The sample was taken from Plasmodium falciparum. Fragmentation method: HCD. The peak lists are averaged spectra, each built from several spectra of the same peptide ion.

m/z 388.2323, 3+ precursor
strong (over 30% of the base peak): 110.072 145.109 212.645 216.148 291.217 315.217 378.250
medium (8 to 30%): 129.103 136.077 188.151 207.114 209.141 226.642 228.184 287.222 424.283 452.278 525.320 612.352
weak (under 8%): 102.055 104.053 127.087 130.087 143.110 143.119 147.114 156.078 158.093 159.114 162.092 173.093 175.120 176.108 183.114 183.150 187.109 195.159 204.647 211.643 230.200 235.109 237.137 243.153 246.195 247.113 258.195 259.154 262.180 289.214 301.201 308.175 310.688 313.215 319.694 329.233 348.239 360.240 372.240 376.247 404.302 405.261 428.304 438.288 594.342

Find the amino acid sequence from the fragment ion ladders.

Precursor neutral mass is 1161.675 Da (m/z 388.2323, charge state 3+).

y ions in order from the C-terminus, measured from water plus a proton (19.018):
y1 291.217: +272.199 = K(+144.10)
y2 378.250: +87.033 = S
y3 525.320: +147.070 = F
y4 612.352: +87.032 = S
Step from the last y ion to MH+: 550.33 = a gap of unknown composition

The b ions, taken from the N-terminus, build up from a proton (1.007):
b1 216.148: +215.141 = A with the terminal +144.10
b2 315.217: +99.069 = V
b3 452.278: +137.061 = H

From b 452.278, y 612.352 and the neutral mass: 99.06 = V

[iTRAQ4plex]-AVHVSFSK[iTRAQ4plex] matches; calculated mass 1161.675 Da.

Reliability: 0.99
Explained peaks:
imm(H) 110.072
tag ion 145.109
internal VS-CO 159.114
internal VS 187.109
a1 188.151
internal SF-CO 207.114
internal VH-CO 209.141
b1 216.148
b3²⁺ 226.642
internal SF 235.109
internal VH 237.137
a2 287.222
y1 291.217
b5-H2O²⁺ 310.688
b2 315.217
b5²⁺ 319.694
y2-H2O 360.240
y2 378.250
a3 424.283
b3 452.278
y3 525.320
y4-H2O 594.342
y4 612.352